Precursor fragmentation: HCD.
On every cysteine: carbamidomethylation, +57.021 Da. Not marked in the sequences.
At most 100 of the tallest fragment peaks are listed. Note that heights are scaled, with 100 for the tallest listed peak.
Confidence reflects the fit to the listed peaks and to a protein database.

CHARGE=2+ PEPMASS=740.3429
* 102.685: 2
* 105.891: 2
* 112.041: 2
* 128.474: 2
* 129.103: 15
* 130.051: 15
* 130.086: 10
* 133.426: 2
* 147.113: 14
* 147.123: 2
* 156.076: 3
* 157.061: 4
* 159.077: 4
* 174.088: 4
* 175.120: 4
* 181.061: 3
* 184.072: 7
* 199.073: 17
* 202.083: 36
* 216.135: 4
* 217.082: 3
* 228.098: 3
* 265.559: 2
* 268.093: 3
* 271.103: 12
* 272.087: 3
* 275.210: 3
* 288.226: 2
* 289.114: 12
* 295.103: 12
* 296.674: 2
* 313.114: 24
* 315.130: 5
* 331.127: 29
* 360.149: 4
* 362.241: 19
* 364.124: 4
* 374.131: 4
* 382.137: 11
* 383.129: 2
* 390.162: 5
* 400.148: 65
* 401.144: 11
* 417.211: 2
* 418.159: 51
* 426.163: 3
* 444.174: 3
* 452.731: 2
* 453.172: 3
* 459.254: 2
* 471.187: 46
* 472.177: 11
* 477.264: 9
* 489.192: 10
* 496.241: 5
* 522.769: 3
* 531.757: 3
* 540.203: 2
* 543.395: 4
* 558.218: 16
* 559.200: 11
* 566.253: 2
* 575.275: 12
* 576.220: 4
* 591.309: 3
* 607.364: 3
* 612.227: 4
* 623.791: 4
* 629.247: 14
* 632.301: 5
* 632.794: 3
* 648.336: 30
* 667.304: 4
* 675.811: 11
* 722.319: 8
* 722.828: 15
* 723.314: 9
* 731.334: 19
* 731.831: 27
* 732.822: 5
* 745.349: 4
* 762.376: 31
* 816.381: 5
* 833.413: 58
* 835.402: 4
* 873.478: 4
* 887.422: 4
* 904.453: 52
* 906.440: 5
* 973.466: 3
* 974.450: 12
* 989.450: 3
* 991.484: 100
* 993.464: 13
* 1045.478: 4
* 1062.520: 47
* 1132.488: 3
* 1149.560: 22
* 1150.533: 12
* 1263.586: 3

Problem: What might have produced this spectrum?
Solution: (ac)-SSNSASAANGNDSKK
Confidence: 99%

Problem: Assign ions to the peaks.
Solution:
129.10,y1-H2O
130.05,b1
130.09,y1-NH3
147.11,y1
159.08,internal-SA
174.09,internal-SN-CO
184.07,internal-SN-H2O
199.07,b2-H2O
202.08,internal-SN
216.14,internal-SK
217.08,b2
271.10,internal-SNS-H2O
275.21,y2
289.11,internal-SNS
313.11,b3-H2O
331.13,b3
360.15,internal-SNSA
362.24,y3
374.13,internal-GNDS
390.16,a4
400.15,b4-H2O
401.14,internal-NGND
417.21,y8(2+)
418.16,b4
452.73,y9(2+)
459.25,y4-H2O
471.19,b5-H2O
472.18,b5-NH3
477.26,y4
489.19,b5
496.24,y10(2+)
531.76,y11(2+)
558.22,b6-H2O
559.20,b6-NH3
575.28,y12(2+)
576.22,b6
591.31,y5
623.79,y13-NH3(2+)
629.25,b7-H2O
632.30,y13(2+)
648.34,y6
667.30,y14-NH3(2+)
675.81,y14(2+)
731.33,precursor-H2O(2+)
731.83,precursor-NH3(2+)
745.35,y7-NH3
762.38,y7
816.38,y8-NH3
833.41,y8
887.42,y9-NH3
904.45,y9
973.47,y10-H2O
974.45,y10-NH3
991.48,y10
1045.48,y11-NH3
1062.52,y11
1149.56,y12
1263.59,y13

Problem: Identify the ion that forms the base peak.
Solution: The ion y10 accounts for m/z 991.484: the last 10 residues (SAANGNDSKK), charge 1+.